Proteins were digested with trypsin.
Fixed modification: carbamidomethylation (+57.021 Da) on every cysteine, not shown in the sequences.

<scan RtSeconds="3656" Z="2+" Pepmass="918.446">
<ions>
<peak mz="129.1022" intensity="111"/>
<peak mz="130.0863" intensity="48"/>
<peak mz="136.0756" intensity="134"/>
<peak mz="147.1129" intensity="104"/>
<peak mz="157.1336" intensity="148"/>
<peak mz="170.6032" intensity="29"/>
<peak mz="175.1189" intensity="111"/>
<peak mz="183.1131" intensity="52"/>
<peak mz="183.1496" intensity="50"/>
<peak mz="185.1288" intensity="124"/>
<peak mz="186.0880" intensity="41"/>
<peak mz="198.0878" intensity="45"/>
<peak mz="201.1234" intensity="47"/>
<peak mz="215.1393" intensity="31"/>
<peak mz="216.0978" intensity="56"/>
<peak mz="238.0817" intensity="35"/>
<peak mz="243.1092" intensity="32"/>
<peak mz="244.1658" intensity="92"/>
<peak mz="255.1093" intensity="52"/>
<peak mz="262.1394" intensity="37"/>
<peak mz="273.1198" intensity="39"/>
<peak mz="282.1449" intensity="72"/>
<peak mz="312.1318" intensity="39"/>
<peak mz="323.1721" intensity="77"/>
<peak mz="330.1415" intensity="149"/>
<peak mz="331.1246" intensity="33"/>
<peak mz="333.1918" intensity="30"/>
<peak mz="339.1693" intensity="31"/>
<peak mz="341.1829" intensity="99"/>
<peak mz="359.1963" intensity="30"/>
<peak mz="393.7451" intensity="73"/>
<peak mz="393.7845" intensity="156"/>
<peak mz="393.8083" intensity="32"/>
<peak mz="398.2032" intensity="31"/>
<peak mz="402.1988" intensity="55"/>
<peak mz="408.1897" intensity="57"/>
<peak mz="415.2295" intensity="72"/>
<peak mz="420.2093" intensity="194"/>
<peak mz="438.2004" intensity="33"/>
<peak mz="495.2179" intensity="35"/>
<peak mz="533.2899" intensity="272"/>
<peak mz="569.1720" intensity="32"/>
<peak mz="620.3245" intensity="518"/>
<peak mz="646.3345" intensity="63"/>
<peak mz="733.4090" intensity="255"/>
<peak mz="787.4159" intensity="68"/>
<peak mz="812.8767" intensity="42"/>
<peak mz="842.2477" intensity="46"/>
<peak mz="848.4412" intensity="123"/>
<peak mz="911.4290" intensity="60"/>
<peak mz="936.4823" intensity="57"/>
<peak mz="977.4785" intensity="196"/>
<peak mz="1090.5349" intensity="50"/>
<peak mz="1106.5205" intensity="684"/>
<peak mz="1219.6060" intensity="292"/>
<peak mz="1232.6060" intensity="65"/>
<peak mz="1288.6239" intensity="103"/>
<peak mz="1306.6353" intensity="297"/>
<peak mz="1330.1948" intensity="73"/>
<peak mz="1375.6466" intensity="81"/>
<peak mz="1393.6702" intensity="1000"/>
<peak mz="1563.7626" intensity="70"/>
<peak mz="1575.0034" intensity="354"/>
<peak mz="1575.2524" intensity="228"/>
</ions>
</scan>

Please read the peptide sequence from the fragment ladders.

The precursor ion at m/z 918.446 carries charge 2+, so its neutral mass is 1834.877 Da.

y-ion ladder, read starting at the C-terminus, from H2O plus a proton (19.018):
y1 147.1129: +128.0951 = K
y2 262.1394: +115.0265 = D
y4 420.2093: +158.0699 = a gap, perhaps A + S, or G + T
y5 533.2899: +113.0806 = L/I
y6 620.3245: +87.0346 = S
y7 733.4090: +113.0845 = L/I
y8 848.4412: +115.0322 = D
y9 977.4785: +129.0373 = E
y10 1106.5205: +129.0420 = E
y11 1219.6060: +113.0855 = L/I
y12 1306.6353: +87.0293 = S
y13 1393.6702: +87.0349 = S
y15 1563.7626: +170.0924 = a gap, perhaps A + V, or G + L/I
Step from the final y ion to the whole peptide (MH+): 272.12 = a gap that this step does not resolve

b series (read from the N-terminus; start 1.007, a proton):
b(n) 273.1198: +272.1125 = a gap that this step does not resolve
b(n) 330.1415: +57.0217 = G

The complement of y 1393.6702 lies 113.08 from b 330.1415: L/I

These steps get as far as [272.1125 Da]GLSSLEEDLSL[158.0699 Da]DK, leaving the gaps open. L = Leu or Ile.

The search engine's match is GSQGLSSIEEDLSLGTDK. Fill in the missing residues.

Gap 272.1125 -> GSQ (272.112)
Gap 158.0699 -> GT (158.069)
Peptide mass: 1834.880 Da (calculated).

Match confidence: 99%
Identified fragments:
y1	147.11
y2	262.14
y4	420.21
y5	533.29
y6	620.32
y7	733.41
y8	848.44
y9	977.48
y10	1106.52
y11	1219.61
y12	1306.64
y13	1393.67
y15	1563.76
b3	273.12
b4	330.14
y1-H2O	129.10
y1-NH3	130.09
y4-H2O	402.20
y12-H2O	1288.62
y13-H2O	1375.65
b3-H2O	255.11
b4-H2O	312.13
int(LS-H2O)	183.11
int(QG)	186.09
int(SQ-H2O)	198.09
int(LS)	201.12
int(SQ)	216.10